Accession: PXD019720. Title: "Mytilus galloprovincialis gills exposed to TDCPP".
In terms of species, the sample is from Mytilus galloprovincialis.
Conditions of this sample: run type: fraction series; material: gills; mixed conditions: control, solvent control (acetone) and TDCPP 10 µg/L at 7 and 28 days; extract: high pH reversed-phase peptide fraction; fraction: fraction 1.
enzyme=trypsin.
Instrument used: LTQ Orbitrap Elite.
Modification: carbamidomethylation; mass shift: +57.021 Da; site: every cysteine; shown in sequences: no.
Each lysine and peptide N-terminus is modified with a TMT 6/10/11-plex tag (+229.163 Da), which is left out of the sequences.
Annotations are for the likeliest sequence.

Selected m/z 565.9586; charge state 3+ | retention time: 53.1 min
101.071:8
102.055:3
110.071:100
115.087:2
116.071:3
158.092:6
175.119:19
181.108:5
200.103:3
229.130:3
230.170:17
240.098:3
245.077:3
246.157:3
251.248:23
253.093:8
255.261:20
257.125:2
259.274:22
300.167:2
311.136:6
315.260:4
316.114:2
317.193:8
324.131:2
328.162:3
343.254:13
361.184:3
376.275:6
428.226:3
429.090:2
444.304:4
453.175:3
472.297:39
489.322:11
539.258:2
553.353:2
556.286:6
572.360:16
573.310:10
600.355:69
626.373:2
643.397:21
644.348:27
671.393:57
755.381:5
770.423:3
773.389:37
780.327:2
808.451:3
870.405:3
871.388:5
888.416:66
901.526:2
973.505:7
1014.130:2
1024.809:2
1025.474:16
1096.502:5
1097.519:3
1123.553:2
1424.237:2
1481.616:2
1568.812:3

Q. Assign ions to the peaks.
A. immonium Q at 101.071; immonium E at 102.055; immonium H at 110.071; y1-NH3 at 158.092; y1 at 175.119; int(QA) at 200.103; y2-NH3 at 229.130; whole tag at 230.170; int(DE) at 245.077; y2 at 246.157; int(HD) at 253.093; int(QQ) at 257.125; y3-NH3 at 300.167; a1 at 315.260; int(DEA) at 316.114; y3 at 317.193; int(AHD) at 324.131; int(AQQ) at 328.162; b1 at 343.254; y4-NH3 at 428.226; a2 at 444.304; int(AHDE) at 453.175; b2 at 472.297; y5-NH3 at 556.286; a3 at 572.360; y5 at 573.310; b3 at 600.355; a4 at 643.397; y6 at 644.348; b4 at 671.393; y7-H2O at 755.381; y7 at 773.389; b5 at 808.451; y8-H2O at 870.405; y8-NH3 at 871.388; y8 at 888.416; y9 at 1025.474; b8 at 1123.553

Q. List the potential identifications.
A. LEQAHDEAQQAAR
Reliability: high, 99%
Close rivals: none found

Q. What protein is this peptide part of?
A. EML-like second beta-propeller domain-containing protein (MGAL_10B092170B, A0A8B6GWZ7), residues 878 to 890; number of other genes with the same peptide: 1.

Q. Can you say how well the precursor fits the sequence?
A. The error is 0.0 ppm, given a calculated m/z of 565.9586.

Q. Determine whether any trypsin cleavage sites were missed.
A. None.